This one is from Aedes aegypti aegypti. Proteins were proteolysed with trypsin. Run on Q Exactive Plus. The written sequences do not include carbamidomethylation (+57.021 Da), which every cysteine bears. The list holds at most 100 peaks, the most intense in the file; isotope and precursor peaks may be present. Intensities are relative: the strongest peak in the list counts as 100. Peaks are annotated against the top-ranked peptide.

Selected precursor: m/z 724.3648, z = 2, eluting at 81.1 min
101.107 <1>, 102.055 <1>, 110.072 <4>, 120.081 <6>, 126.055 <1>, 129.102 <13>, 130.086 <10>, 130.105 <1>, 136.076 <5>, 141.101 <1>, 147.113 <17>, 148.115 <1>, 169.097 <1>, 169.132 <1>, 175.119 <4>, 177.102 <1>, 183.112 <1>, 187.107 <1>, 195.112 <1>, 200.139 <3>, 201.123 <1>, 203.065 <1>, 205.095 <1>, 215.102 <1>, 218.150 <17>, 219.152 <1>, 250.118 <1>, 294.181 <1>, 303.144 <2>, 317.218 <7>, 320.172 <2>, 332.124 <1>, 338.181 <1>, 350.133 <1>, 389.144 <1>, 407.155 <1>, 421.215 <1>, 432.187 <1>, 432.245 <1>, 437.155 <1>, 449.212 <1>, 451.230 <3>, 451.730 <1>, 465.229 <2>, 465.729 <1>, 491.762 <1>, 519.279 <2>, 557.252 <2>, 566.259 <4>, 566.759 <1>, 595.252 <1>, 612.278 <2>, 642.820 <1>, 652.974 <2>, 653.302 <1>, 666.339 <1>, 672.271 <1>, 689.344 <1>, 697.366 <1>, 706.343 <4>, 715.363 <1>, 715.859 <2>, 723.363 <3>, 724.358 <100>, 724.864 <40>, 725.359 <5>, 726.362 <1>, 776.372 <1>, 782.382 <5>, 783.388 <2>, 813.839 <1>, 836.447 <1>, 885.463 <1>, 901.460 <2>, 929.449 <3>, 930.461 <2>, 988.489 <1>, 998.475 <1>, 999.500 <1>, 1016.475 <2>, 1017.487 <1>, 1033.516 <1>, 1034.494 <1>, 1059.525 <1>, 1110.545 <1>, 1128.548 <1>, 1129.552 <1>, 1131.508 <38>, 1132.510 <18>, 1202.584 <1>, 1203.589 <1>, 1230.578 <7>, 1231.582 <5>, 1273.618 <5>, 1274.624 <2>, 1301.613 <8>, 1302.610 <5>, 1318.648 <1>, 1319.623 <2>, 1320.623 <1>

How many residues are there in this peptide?
It contains 12 residues.

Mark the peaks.
147.113 (y1 +K), 218.150 (y2 +A), 317.218 (y3 +V), 432.245 (y4 +D), 519.279 (y5 +S), 666.339 (y6 +F), 836.447 (y8 +LG), 1128.548 (y10 +EY), 320.172 (b2 +YR), 449.212 (b3 +E), 612.278 (b4 +Y), 782.382 (b6 +LG), 929.449 (b7 +F), 465.229 (b7(2+)), 1016.475 (b8 +S), 1131.508 (b9 +D), 566.259 (b9(2+)), 1230.578 (b10 +V), 1301.613 (b11 +A), 129.102 (y1-H2O), 130.086 (y1-NH3), 200.139 (y2-H2O), 201.123 (y2-NH3), 706.343 (y7-NH3), 1110.545 (y10-H2O), 303.144 (b2-NH3), 432.187 (b3-NH3), 595.252 (b4-NH3), 998.475 (b8-H2O), 557.252 (b9-H2O(2+)), 421.215 (a3), 901.460 (a7), 988.489 (a8), 1202.584 (a10), 1273.618 (a11), 715.363 (p-H2O(2+)), 177.102 (int(GF-CO)), 187.107 (int(DV-CO)), 203.065 (int(SD)), 205.095 (int(GF)), 215.102 (int(DV)), 332.124 (int(FSD-H2O)), 350.133 (int(FSD)), 407.155 (int(GFSD)), 101.107 (Imm-K), 102.055 (Imm-E), 120.081 (Imm-F), 136.076 (Imm-Y), 130.105 (y1-H2O+i), 148.115 (y1+i), 219.152 (y2+i), 465.729 (b7(2+)+i), 566.759 (b9(2+)+i), 715.859 (p-H2O(2+)+i), 783.388 (b6+i), 1017.487 (b8+i), 1129.552 (y10+i), 1132.510 (b9+i), 1203.589 (a10+i), 1231.582 (b10+i), 1274.624 (a11+i), 1302.610 (b11+i)

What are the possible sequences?
YREYLGFSDVAK (confident, 99%)

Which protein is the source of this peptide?
AAEL006138-PA (AaeL_AAEL006138, A0A1S4FCW2), residues 1571 to 1582 (shared; other genes: 1).

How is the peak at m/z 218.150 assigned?
The ion at m/z 218.150 is y2, corresponding to the last 2 residues (AK), charge 1+.

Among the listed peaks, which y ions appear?
y1, y2, y3, y4, y5, y6, y8 and y10.

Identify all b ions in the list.
b2, b3, b4, b6, b7, b8, b9, b10 and b11.